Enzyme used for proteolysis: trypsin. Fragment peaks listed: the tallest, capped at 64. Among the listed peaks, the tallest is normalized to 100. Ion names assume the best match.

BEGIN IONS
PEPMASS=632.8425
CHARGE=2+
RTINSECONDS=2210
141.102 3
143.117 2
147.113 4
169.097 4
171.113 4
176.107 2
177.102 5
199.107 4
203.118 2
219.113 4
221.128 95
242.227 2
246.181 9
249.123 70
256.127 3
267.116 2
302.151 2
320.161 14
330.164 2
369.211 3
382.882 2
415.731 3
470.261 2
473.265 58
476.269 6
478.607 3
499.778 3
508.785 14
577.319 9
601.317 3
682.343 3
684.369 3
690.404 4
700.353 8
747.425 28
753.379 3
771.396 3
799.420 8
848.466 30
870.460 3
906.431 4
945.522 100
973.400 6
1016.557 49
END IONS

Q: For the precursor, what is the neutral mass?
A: By the relation M = (m/z − 1.00728) × 2, M is 1263.670 Da.

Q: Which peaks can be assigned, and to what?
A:
| m/z | ion |
|---|---|
| 147.113 | y1 |
| 246.181 | y2 |
| 476.269 | y4 |
| 577.319 | y5 |
| 690.404 | y6 |
| 747.425 | y7 |
| 848.466 | y8 |
| 945.522 | y9 |
| 473.265 | y9^2+ |
| 1016.557 | y10 |
| 508.785 | y10^2+ |
| 249.123 | b2 |
| 320.161 | b3 |
| 415.731 | y8-18^2+ |
| 499.778 | y10-18^2+ |
| 302.151 | b3-18 |
| 771.396 | b8-18 |
| 221.128 | a2 |
| 141.102 | int(AP-28) |
| 143.117 | int(GL-28) |
| 169.097 | int(AP) |
| 171.113 | int(GL) |
| 199.107 | int(PT) |
| 219.113 | int(FA) |
| 256.127 | int(PTG) |
| 330.164 | int(TEV) |
| 369.211 | int(PTGL) |
| 470.261 | int(PTGLT) |

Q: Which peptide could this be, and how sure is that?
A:
  TFAPTGLTTEVK	99%

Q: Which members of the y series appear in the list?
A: y1, y2, y4, y5, y6, y7, y8, y9 and y10.

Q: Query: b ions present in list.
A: b2 and b3.

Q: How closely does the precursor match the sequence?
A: Since the calculated m/z is 632.8428, the error works out to -0.5 ppm.